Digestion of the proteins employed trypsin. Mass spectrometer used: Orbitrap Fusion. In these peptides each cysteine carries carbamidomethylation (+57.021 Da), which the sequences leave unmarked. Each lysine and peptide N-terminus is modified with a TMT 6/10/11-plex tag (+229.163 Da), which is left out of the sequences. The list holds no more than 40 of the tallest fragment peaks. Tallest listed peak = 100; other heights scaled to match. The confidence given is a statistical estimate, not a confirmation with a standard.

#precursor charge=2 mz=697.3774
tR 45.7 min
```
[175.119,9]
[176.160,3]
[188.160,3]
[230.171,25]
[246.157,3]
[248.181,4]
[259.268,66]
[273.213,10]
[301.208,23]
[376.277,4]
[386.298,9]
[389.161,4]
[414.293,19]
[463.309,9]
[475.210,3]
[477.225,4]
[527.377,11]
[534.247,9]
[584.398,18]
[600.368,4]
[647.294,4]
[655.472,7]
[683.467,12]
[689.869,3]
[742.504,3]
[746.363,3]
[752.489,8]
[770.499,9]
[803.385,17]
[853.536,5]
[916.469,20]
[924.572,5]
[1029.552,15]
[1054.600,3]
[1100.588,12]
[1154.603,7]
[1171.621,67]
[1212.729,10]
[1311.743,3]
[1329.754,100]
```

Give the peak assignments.
175.119 → y1
246.157 → y2
477.225 → y4
301.208 → b1
414.293 → b2
527.377 → b3
584.398 → b4
683.467 → b5
770.499 → b6
389.161 → y3-17
647.294 → y6-64
746.363 → y7-64
803.385 → y8-64
916.469 → y9-64
1029.552 → y10-64
752.489 → b6-18
853.536 → b7-64
924.572 → b8-64
273.213 → a1
386.298 → a2
655.472 → a5
742.504 → a6
230.171 → cleaved tag

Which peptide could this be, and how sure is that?
AILGVSM[Oxidation]ACAR
Reliability: 99%
Could also be: nothing close

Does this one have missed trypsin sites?
Zero missed sites.